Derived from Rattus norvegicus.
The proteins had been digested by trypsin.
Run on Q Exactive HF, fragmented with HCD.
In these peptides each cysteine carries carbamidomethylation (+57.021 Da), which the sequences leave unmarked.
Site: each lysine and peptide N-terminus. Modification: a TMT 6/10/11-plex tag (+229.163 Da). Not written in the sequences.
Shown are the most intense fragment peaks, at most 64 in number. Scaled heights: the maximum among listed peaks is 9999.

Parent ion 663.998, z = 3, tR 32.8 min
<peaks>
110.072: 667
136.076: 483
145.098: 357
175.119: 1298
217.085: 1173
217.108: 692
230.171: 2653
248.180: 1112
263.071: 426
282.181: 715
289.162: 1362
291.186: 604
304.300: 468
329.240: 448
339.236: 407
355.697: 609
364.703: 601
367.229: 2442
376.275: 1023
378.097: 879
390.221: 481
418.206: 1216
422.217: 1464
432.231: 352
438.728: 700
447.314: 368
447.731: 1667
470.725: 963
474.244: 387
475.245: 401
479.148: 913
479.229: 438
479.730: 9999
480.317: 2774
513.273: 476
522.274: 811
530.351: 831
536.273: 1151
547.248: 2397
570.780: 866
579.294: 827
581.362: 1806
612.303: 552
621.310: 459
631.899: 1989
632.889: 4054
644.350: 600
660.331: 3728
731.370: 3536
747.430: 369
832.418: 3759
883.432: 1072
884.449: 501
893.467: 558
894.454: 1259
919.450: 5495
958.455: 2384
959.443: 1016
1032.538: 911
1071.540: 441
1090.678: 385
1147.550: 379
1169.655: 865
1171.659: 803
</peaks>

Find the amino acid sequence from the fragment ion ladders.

The precursor is at m/z 663.998, its charge is 3+, and its neutral mass is 1988.972 Da.

Take water plus a proton (19.018) as the start and read the y series from the C-terminus:
y1 175.119: +156.101 = R
y2 289.162: +114.043 = N
y3 418.206: +129.044 = E
y4 547.248: +129.042 = E
y5 660.331: +113.083 = L/I
y6 731.370: +71.039 = A
y7 832.418: +101.048 = T
y8 919.450: +87.032 = S
y9 1032.538: +113.088 = L/I
y10 1147.550: +115.012 = D
Going from the last y ion to the whole peptide (MH+): 842.43 = an unassigned stretch

Reading the b ions from the N-terminus, with a proton (1.007) as the start:
b1 367.229: +366.222 = H with the terminal +229.16
b2 480.317: +113.088 = L/I
b3 581.362: +101.045 = T
b(n) 958.455: +377.093 = an unassigned stretch
b(n) 1071.540: +113.085 = L/I

Across the two ladders, b 581.362 to the complement of y 1147.550: 262.07 = perhaps D + M(+15.99), or M + M (order unknown)

What the steps support is HLT(262.07 Da)DLSTALEENR; they leave the rest open. I and L are not distinguished.

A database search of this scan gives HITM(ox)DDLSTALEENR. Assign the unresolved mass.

- M(ox)D: calculated 262.062, observed 262.07
Total: 1988.968 Da calculated, 1988.972 Da from the precursor.

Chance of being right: 99%
Ions assigned: y1 (175.119), y2 (289.162), y3 (418.206), y4 (547.248), y5 (660.331), y6 (731.370), y7 (832.418), y8 (919.450), y9 (1032.538), y10 (1147.550), b1 (367.229), b2 (480.317), b3 (581.362), b3++ (291.186), b4++ (364.703), b5++ (422.217), b6 (958.455), b6++ (479.730), b7 (1071.540), b7++ (536.273), b3-H2O++ (282.181), b4-H2O++ (355.697), b6-CH4SO (894.454), b6-H2O++ (470.725), b8-H2O++ (570.780), b9-H2O++ (621.310), a1 (339.236), int. M(ox)D (263.071), int. M(ox)DD (378.097), int. TM(ox)DD (479.148), imm. H (110.072), tag ion (230.171)